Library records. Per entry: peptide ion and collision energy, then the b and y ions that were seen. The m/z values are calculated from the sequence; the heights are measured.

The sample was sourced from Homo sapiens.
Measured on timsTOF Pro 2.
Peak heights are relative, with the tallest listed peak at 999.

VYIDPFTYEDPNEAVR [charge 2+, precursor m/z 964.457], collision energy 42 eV
-----
263.139 (504) b2
345.224 (484) y3
376.223 (252) b3
474.267 (202) y4
491.250 (999) b4
588.303 (131) b5
588.310 (333) y5
685.363 (515) y6
735.371 (101) b6
800.390 (575) y7
836.419 (414) b7
929.432 (222) y8
1092.496 (575) y9
1128.525 (111) b9
1193.543 (464) y10
1243.552 (212) b10
1340.604 (101) b11
1340.612 (252) y11
1437.664 (646) y12
1552.691 (333) y13
1665.776 (373) y14
-----

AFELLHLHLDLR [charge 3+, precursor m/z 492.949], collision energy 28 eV
-----
288.203 (739) y2
327.190 (999) y5++
348.155 (137) b3
452.262 (643) y7++
508.804 (164) y8++
516.314 (753) y4
565.346 (917) y9++
629.867 (862) y10++
653.373 (985) y5
703.401 (356) y11++
766.457 (794) y6
824.466 (575) b7
903.516 (616) y7
1016.600 (178) y8
-----

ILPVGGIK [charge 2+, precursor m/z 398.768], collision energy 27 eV
-----
260.197 (240) y2
317.218 (245) y3
374.240 (884) y4
473.308 (275) y5
537.340 (105) b6
570.361 (999) y6
683.445 (205) y7
-----

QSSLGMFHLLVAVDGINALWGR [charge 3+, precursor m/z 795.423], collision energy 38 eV
-----
418.220 (282) y3
444.705 (349) b8++
501.247 (168) b9++
501.262 (67) y9++
531.304 (503) y4
557.789 (288) b10++
586.315 (248) y11++
602.341 (228) y5
604.276 (409) b6
642.842 (74) b12++
716.384 (999) y6
778.401 (208) b15++
886.489 (134) y8
985.027 (208) y18++
1001.487 (148) b9
1001.516 (261) y9
1041.569 (67) y19++
1085.085 (235) y20++
1100.585 (74) y10
1114.571 (87) b10
1171.622 (168) y11
1213.640 (67) b11
1270.690 (215) y12
1284.677 (255) b12
1383.745 (241) b13
1383.774 (248) y13
-----

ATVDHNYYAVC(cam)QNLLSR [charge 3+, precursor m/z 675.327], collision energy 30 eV
-----
262.151 (488) y2
375.235 (662) y3
387.187 (511) b4
445.729 (511) y7++
482.712 (267) b8++
488.319 (546) y4
495.263 (476) y8++
518.230 (627) b9++
524.246 (128) b5
602.362 (616) y5
638.289 (290) b6
730.421 (395) y6
768.830 (883) b13++
801.353 (674) b7
890.451 (999) y7
964.416 (523) b8
989.520 (755) y8
1035.453 (488) b9
1060.557 (116) y9
1134.521 (128) b10
-----